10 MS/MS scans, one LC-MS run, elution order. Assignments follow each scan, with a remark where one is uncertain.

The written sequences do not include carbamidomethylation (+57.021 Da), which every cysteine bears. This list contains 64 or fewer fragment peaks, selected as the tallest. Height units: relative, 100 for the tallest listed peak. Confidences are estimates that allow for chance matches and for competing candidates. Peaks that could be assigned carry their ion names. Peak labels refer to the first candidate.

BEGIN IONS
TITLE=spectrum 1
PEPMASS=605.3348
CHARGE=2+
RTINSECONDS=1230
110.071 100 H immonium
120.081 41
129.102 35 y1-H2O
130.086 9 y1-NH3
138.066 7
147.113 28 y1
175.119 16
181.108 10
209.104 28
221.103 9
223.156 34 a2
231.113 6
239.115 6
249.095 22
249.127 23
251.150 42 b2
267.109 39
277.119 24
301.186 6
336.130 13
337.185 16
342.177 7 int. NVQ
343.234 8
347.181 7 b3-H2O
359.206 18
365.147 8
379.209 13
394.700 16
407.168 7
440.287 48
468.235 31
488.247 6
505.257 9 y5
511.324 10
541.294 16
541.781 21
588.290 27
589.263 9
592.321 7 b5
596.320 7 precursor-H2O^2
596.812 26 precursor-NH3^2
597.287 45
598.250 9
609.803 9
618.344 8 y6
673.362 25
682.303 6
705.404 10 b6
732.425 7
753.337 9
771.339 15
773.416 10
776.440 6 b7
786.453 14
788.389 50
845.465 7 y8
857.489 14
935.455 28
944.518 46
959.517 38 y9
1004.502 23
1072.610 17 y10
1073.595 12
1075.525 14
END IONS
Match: HLNVQIAASEK
Reliability: 99%
Likely also present: EHSAFQAPPVK/2 at m/z 605.82, with 267.109 -> b2, 343.234 -> y3, 440.287 -> y4, 511.324 -> y5, 771.339 -> b7, 786.453 -> y7, 857.489 -> y8, 944.518 -> y9

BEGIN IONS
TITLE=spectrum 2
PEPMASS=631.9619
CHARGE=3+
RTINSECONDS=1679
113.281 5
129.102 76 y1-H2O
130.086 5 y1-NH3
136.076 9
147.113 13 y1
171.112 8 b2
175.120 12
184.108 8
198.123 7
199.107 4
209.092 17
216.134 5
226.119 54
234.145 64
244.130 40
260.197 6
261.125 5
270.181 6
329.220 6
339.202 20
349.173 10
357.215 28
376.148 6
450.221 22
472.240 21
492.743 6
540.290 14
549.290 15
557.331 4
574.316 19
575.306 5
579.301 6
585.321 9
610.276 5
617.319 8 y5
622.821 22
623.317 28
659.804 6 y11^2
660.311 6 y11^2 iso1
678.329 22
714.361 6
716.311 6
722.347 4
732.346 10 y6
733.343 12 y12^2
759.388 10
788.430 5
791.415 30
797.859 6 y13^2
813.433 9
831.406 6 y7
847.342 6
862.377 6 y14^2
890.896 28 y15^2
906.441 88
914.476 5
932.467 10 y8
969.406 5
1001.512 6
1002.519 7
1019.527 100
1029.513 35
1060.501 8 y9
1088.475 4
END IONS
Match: IGEEFEEQTVDGRPCK
Reliability: 90%
Likely also present: DKLDLEVTDSK/2 at m/z 631.83, with 234.145 -> y2, 244.130 -> b2, 349.173 -> y3, 357.215 -> b3, 450.221 -> y4, 472.240 -> b4, 549.290 -> y5, 585.321 -> b5, 678.329 -> y6, 714.361 -> b6, 791.415 -> y7, 813.433 -> b7, 906.441 -> y8, 914.476 -> b8, 1019.527 -> y9, 1029.513 -> b9

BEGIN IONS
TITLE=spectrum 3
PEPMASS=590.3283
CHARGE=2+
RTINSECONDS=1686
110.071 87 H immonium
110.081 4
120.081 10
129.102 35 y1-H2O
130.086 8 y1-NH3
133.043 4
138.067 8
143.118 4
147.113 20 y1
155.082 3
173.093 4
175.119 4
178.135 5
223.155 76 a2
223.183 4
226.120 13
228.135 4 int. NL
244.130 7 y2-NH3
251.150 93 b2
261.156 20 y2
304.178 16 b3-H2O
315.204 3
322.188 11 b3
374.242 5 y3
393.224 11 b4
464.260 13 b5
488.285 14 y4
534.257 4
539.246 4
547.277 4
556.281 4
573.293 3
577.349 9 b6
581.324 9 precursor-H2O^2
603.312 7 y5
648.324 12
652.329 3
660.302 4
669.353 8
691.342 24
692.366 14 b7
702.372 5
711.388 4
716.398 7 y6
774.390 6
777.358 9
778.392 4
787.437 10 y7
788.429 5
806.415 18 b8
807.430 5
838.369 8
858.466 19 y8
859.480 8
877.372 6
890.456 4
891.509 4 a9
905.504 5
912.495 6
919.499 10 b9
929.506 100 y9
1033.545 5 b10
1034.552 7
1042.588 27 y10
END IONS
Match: HLAAALDNLNK
Reliability: 99%
Likely also present: KMEDGVGCLETAEEAK/3 at m/z 589.60, with 547.277 -> y5, 648.324 -> y6, 660.302 -> b6, 777.358 -> y7

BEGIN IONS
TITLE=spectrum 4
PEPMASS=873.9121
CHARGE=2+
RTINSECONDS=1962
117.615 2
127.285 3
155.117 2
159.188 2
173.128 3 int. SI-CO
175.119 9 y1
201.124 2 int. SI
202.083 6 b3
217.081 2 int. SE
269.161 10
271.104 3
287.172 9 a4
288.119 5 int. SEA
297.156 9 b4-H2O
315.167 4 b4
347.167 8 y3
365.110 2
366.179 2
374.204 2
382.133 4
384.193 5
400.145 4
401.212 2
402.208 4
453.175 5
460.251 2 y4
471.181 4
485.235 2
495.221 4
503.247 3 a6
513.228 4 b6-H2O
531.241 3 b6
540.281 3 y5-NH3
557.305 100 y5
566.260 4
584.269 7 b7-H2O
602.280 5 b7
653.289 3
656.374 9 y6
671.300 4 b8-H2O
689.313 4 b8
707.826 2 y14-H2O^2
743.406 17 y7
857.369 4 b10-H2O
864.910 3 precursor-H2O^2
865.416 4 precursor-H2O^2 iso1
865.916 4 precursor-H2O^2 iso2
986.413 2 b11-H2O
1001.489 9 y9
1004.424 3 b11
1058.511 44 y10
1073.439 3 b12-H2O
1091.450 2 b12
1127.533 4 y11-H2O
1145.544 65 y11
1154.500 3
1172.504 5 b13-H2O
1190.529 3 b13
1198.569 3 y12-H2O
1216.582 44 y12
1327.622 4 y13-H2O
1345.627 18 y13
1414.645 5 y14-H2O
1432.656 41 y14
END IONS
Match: GGSISEASGEESVPLGDR
Reliability: 99%

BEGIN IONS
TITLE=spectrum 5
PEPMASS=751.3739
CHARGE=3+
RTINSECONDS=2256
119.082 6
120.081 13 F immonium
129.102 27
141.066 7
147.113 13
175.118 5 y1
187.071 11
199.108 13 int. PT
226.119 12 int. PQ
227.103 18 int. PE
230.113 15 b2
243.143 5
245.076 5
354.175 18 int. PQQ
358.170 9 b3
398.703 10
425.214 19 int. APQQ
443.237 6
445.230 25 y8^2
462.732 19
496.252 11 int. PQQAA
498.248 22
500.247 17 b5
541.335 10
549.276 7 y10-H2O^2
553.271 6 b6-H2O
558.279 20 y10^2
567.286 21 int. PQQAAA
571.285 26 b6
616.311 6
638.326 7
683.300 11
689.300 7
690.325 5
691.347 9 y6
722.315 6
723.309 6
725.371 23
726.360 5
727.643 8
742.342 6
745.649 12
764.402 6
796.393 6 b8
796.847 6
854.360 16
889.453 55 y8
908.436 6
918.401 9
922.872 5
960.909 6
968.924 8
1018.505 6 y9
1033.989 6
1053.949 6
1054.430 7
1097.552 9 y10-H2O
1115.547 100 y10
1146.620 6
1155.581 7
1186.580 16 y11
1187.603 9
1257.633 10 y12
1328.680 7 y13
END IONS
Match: TQQAAAPQQAAAPEPTSAFNPR
Reliability: 99%

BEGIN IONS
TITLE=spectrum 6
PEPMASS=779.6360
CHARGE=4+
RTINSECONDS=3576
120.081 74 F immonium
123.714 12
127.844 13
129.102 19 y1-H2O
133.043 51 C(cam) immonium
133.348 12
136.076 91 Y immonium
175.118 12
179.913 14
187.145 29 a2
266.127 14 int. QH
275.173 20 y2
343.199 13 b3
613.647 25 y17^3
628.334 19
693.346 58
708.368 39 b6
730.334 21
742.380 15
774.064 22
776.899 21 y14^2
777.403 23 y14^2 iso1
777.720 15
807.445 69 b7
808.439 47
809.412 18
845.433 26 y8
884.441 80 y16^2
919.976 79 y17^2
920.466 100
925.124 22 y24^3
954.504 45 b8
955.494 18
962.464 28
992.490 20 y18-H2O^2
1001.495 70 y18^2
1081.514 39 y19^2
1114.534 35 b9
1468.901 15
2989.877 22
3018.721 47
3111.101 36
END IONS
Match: TIQHVEVFCYASQDLHKDVEEAGALQK
Reliability: 90%

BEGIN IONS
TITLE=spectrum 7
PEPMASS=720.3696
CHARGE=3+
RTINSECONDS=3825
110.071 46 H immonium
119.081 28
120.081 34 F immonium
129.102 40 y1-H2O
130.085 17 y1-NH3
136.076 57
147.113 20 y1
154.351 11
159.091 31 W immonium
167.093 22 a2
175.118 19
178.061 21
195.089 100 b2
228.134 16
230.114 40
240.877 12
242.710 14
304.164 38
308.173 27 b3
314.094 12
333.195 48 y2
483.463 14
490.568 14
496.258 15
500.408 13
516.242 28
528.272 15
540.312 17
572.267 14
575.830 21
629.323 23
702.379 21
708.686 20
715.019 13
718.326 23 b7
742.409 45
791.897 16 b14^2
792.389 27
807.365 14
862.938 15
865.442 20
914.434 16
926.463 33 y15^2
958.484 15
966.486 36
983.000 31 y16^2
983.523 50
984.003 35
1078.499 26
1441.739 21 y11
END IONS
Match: GHLESGHPELFHQLMLWK
Reliability: 90%

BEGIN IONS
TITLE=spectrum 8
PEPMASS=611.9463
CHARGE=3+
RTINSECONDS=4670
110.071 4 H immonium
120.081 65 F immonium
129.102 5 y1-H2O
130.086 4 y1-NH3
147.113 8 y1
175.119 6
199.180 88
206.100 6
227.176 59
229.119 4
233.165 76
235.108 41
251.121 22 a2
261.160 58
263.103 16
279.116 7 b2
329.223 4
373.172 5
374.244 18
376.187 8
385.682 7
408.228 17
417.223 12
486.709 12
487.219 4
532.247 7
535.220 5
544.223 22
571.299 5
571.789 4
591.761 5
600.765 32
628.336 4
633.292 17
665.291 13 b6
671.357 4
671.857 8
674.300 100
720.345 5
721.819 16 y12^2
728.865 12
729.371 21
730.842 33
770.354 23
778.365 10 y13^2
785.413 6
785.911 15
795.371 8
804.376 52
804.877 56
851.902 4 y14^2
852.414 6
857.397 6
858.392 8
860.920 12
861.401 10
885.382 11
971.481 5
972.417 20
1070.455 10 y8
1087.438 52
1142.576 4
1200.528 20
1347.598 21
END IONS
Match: MFLSADVSHMEEYFK
Reliability: 90%
Likely also present: ILFIFIDSDHTDNQR/3 at m/z 611.98, with 175.119 -> y1, 227.176 -> b2, 374.244 -> b3, 417.223 -> y3, 532.247 -> y4, 633.292 -> y5, 770.354 -> y6, 885.382 -> y7, 972.417 -> y8, 1087.438 -> y9, 1200.528 -> y10, 1347.598 -> y11

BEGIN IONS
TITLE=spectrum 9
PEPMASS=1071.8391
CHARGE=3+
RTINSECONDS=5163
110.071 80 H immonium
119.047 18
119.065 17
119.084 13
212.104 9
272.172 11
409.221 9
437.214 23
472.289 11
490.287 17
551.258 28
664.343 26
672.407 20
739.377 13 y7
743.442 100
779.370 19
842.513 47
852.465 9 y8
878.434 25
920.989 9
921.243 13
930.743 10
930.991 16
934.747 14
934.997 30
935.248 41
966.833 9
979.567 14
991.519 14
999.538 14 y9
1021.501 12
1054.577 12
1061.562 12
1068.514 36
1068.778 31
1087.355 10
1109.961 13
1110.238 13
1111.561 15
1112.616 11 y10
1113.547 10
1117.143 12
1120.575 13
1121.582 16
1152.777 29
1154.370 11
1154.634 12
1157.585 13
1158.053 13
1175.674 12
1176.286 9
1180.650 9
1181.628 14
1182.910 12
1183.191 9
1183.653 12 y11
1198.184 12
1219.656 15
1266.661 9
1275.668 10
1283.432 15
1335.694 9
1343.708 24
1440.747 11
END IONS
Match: KYCGSGFHGSDNLFSNMQALFIGYGPAFK
Reliability: 60%

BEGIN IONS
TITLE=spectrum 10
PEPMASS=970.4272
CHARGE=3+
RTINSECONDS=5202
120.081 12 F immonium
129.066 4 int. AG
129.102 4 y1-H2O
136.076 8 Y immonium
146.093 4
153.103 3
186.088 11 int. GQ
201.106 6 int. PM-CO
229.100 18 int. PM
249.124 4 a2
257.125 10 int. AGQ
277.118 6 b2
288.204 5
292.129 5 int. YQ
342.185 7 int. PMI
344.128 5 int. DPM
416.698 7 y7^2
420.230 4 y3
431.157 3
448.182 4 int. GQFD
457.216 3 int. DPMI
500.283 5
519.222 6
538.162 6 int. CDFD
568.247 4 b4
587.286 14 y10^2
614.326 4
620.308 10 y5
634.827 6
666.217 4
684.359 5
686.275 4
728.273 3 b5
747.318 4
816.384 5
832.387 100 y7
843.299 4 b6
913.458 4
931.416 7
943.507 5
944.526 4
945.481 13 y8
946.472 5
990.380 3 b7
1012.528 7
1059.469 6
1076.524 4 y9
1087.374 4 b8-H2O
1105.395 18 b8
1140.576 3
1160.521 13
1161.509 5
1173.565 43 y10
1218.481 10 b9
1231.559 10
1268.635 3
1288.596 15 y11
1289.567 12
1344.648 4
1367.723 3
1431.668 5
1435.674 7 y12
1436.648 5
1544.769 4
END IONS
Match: EFYQCDFDIAGQFDPMIPDAECLK
Reliability: 90%
Likely also present: KPSETQELVQQVLSLATQDSDNPDLR/3 at m/z 971.16, with 288.204 -> y2, 500.283 -> y4, 614.326 -> y5, 816.384 -> y7, 931.416 -> y8, 1012.528 -> b9, 1059.469 -> y9, 1160.521 -> y10, 1231.559 -> y11, 1344.648 -> y12, 1367.723 -> b12, 1431.668 -> y13, 1544.769 -> y14

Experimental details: Organism(s): Mus musculus. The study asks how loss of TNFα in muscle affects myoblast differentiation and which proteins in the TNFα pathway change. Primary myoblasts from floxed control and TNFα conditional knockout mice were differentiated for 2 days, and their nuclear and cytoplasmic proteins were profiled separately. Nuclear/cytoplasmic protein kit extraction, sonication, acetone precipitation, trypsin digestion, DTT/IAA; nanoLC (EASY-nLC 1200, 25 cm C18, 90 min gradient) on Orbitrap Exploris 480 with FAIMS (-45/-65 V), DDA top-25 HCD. Conditions of this sample: material: primary myoblasts; genotype: floxed control (Tnf flox); time: 2 days differentiation; extract: cytoplasmic protein fraction. Digestion of the proteins employed trypsin. The spectra come from Orbitrap Exploris 480, and fragmentation was by HCD.